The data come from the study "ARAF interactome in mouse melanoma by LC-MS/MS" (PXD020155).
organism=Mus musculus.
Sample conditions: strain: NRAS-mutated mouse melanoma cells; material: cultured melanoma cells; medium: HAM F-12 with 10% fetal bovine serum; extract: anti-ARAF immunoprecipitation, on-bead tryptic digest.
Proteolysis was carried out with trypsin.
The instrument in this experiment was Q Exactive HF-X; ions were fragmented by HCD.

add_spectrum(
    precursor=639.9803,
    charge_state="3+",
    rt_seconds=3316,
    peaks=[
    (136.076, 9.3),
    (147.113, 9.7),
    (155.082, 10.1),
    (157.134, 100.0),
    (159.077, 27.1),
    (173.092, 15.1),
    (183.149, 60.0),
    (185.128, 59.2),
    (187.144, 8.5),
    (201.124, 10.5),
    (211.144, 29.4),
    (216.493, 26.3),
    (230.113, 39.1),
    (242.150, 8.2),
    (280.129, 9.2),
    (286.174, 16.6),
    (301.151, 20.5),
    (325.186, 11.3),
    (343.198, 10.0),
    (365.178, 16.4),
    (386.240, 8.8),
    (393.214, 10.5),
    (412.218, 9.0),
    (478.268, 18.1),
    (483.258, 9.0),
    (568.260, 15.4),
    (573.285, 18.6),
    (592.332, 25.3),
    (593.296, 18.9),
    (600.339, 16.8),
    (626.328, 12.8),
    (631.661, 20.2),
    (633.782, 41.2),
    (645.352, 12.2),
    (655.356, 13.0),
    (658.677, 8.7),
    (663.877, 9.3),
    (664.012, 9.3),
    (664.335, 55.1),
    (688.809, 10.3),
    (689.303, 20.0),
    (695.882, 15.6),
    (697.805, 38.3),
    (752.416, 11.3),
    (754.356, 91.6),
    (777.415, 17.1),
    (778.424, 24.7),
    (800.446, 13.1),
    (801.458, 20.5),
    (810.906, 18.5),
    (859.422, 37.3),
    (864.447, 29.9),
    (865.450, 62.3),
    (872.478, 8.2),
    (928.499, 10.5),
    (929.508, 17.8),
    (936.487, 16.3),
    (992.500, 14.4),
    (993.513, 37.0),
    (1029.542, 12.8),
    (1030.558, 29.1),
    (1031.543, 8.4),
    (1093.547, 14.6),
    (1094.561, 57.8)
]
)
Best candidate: EAPILQMEQNGDFGRGR
Posterior probability: 0.90
PTMs: none
Elemental formula: C80H128N26O27S
Calculated mass: 1916.9163 Da
Matched intensity: 24%
Bonds covered: 7 of 16
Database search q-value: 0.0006
Taxon: Mus musculus
Ions assigned: 592.332 = y5, 568.260 = y10^2, 633.782 = y11^2, 697.805 = y12^2, 754.356 = y13^2, 810.906 = y14^2, 859.422 = y15^2, 573.285 = y15^3, 688.809 = y12-18^2, 689.303 = y12-17^2, 280.129 = b3-18, 393.214 = b4-18, 173.092 = a2
Probable co-eluting peptide: AITGASLADIM(+15.99)AK (2+, m/z 639.34): 147.113 = y1, 185.128 = b2, 286.174 = b3, 343.198 = b4, 478.268 = y4, 593.296 = y5, 664.335 = y6, 777.415 = y7, 864.447 = y8, 992.500 = y10, 1093.547 = y11